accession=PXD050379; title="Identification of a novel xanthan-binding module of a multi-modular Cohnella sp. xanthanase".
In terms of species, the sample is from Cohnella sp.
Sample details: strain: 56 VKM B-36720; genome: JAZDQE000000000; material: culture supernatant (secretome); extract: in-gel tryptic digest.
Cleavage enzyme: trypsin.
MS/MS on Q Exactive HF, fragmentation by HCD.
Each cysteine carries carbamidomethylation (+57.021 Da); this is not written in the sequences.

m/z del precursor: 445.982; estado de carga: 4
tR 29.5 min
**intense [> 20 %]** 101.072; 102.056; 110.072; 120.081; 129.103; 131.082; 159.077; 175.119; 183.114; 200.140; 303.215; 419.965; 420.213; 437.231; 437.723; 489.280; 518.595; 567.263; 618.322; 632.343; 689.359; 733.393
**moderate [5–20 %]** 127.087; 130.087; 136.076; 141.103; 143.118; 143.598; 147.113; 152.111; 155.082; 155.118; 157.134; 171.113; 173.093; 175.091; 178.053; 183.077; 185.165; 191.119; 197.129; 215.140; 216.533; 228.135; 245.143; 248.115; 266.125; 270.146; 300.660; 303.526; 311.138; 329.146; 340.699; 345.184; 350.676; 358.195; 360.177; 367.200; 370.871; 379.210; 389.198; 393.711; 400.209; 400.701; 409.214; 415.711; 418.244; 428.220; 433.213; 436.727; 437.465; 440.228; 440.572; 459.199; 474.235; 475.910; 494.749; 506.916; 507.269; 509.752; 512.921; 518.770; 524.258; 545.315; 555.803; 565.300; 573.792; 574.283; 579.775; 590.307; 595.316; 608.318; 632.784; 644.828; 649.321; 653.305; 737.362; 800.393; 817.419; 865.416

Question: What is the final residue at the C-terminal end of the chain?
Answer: Residue: arginine (R).

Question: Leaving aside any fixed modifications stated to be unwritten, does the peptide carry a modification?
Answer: The answer is no.

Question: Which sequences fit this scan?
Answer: NIGAHLQTEQAEADKR
Confidence: 99%

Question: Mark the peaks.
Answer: 101.072 imm. Q, 102.056 imm. E, 110.072 imm. H, 143.598 y2-NH3++, 152.111 y2++, 175.119 y1+, 200.140 a2+, 228.135 b2+, 245.143 y4++, 266.125 int. GAH, 300.660 y5-H2O++, 303.215 y2+, 311.138 int. EQA-H2O, 329.146 int. EQA, 345.184 y6++, 379.210 int. HLQ, 389.198 y14++++, 400.209 y7-H2O++, 400.701 y7-NH3++, 409.214 y7++, 418.244 y3+, 474.235 b9-NH3++, 475.910 y12+++, 489.280 y4+, 518.595 y14+++, 524.258 y9++, 579.775 y10-NH3++, 618.322 y5+, 644.828 y11++, 689.359 y6+, 800.393 y7-NH3+, 817.419 y7+